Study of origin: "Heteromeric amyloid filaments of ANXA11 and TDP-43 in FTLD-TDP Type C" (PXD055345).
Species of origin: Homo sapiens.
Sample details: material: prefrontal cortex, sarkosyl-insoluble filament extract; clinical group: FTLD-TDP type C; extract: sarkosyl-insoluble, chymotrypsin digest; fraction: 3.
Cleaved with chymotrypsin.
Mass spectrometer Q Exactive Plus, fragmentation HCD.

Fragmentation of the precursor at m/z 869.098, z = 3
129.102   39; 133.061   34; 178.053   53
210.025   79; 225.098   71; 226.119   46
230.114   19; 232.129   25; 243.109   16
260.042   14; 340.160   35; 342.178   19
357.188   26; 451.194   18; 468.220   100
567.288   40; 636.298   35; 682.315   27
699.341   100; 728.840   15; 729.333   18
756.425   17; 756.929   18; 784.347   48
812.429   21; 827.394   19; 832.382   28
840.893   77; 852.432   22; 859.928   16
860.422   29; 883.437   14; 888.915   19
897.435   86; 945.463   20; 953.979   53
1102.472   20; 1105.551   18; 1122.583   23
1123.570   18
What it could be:
1) SHPIKNTNDANSC(+57.02)QIIIPQNQVN 90%
PTMs: carbamidomethylation on C13
Chemical formula: C108H177N35O38S
Observed mass: 2604.272 Da
Specificity: one end was not made by the enzyme
Residues the ladder does not order: S1-H2, P3-Q14, P18-N20
Peak annotations: 133.061 [y1]; 225.098 [b2]; 226.119 [PQ internal]; 232.129 [y2]; 243.109 [QN internal]; 340.160 [PQN internal]; 342.178 [y3-H2O]; 468.220 [PQNQ internal]; 567.288 [PQNQV internal]; 682.315 [y6-NH3]; 699.341 [y6]; 784.347 [b14²⁺]; 812.429 [y7]; 832.382 [b15-NH3²⁺]; 840.893 [b15²⁺]; 888.915 [b16-NH3²⁺]; 897.435 [b16²⁺]; 945.463 [b17-NH3²⁺]; 953.979 [b17²⁺]; 1123.570 [b20²⁺]